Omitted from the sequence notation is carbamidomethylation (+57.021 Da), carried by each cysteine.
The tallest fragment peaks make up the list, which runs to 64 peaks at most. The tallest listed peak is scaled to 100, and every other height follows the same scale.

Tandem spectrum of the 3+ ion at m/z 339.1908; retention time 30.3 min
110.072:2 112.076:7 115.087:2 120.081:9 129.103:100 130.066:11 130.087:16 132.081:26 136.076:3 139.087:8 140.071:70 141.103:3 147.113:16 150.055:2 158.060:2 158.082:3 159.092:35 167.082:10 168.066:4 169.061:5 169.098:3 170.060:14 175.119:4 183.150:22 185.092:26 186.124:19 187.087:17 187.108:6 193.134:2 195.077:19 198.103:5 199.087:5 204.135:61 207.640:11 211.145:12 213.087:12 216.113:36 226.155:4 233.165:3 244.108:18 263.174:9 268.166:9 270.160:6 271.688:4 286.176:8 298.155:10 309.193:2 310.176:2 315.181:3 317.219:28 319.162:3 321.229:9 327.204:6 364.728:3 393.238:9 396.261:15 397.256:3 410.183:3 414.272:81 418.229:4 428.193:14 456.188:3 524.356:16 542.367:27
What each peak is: 147.113 y_1, 204.135 y_2, 317.219 y_3, 414.272 y_4, 207.640 y_4(2+), 542.367 y_5, 271.688 y_5(2+), 364.728 y_6(2+), 393.238 y_7(2+), 129.103 y_1-H2O, 130.087 y_1-NH3, 186.124 y_2-H2O, 187.108 y_2-NH3, 396.261 y_4-H2O, 263.174 y_5-NH3(2+), 213.087 b_2-H2O, 456.188 b_4-H2O, 268.166 PLG internal, 159.092 Imm-W
Candidate peptides:
- ETGWKPLGK: 99%
Mass error: +0.7 ppm | Protein match: Histone acetyltransferase KAT2A (KAT2A, Q92830) | Position in protein: 713-721 | Precursor neutral mass: 1014.551 Da

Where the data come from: Organism(s): Homo sapiens. Enzyme used for proteolysis: trypsin. Spectra were acquired by HCD fragmentation.